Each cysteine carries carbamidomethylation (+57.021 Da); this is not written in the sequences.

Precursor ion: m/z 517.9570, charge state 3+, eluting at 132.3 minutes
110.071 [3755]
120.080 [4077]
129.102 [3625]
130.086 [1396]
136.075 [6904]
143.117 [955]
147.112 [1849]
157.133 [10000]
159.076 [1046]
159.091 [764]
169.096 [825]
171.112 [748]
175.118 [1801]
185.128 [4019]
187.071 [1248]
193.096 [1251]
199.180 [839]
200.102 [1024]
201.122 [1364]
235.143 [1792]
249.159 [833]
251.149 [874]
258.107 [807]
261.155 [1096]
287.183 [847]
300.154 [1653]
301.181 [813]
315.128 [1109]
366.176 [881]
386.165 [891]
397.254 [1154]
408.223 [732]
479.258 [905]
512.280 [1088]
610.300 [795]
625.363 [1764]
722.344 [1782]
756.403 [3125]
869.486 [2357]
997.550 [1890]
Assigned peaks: 147.112 is y1 +K, 397.254 is y3 +HI, 512.280 is y4 +D, 625.363 is y5 +L, 756.403 is y6 +M, 869.486 is y7 +I, 997.550 is y8 +Q, 185.128 is b2 +AL, 129.102 is y1-H2O, 130.086 is y1-NH3, 157.133 is a2, 159.076 is int. AD-CO, 187.071 is int. AD, 200.102 is int. AQ, 251.149 is int. HI, 258.107 is int. ADA, 300.154 is int. LAD, 315.128 is int. DAQ, 366.176 is int. LDH, 386.165 is int. ADAQ, 479.258 is int. LDHI, 110.071 is H immonium
Putative IDs:
  ALLADAQIMLDHIK (confidence 99%)
PTMs: none
Molecular formula: C69H118N18O20S
Share of listed intensity explained: 62%
Source protein: Myosin XVIIIA (MYO18A, A0A671WV74)
Protein positions: 1615-1628
Observed mass: 1550.849 Da
Order not shown by the fragments: A1-L2, L3-A6, H12-I13

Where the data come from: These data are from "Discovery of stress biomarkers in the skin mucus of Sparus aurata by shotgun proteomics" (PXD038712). Source organism: Sparus aurata. Experimental condition: material: skin mucus; treatment: hypoxia. The proteins had been digested by trypsin. The mass spectrometer used for acquisition was Q Exactive.